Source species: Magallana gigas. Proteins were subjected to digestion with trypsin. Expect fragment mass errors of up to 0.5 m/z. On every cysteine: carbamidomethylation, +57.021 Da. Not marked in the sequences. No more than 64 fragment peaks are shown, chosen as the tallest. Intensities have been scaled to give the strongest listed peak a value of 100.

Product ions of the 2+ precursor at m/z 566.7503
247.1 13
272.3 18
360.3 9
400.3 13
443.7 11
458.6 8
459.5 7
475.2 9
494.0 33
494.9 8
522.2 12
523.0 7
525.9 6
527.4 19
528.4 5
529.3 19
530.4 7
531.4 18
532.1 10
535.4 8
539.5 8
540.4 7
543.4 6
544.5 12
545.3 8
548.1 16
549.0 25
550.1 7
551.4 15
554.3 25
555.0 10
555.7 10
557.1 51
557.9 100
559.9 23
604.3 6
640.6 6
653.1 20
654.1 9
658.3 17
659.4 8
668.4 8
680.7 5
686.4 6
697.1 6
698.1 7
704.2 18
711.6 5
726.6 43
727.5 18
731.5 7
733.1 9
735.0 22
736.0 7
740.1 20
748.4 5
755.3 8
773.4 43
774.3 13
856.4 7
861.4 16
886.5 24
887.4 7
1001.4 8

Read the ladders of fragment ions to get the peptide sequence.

The precursor has m/z 566.7503 and charge 2+, which gives a neutral mass of 1131.486 Da.

From a start of water plus a proton (19.018), the y ions read from the C-terminal end:
y2 272.3: +253.3 = a gap (could be P + R, in either order)
y3 400.3: +128.0 = K/Q
y4 529.3: +129.0 = E
y5 658.3: +129.0 = E
y6 773.4: +115.1 = D
y7 886.5: +113.1 = L/I
y8 1001.4: +114.9 = D
The gap from the last y ion to the whole peptide (MH+) is 131.1, which corresponds to M

Beginning at a proton (1.007), read the b ions from the N-terminus:
b2 247.1: +246.1 = a gap (could be D + M, or F + V, or M(+15.99) + V, in either order)
b3 360.3: +113.2 = L/I
b4 475.2: +114.9 = D
b5 604.3: +129.1 = E
b7 861.4: +257.1 = a gap (could be A + W, or C(+57.02) + P, or E + K/Q, or R + T, in either order)
From the last b ion to the whole peptide (MH+, less water): 253.1 = a gap (could be P + R, in either order)

What the steps support is MDLDEE(K/Q)(253.3 Da); they leave the rest open. L stands for leucine or isoleucine, which have the same mass.

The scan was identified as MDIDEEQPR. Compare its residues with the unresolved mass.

Gap 253.3 -> PR (253.154)
Peptide mass: 1131.487 Da (calculated).

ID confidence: 0.99
Explained peaks:
247.1,b2
272.3,y2
360.3,b3
400.3,y3
443.7,y7(2+)
475.2,b4
529.3,y4
530.4,y4 M+1
557.9,prec-H2O(2+)
604.3,b5
658.3,y5
659.4,y5 M+1
755.3,y6-H2O
773.4,y6
774.3,y6 M+1
861.4,b7
886.5,y7
887.4,y7 M+1
1001.4,y8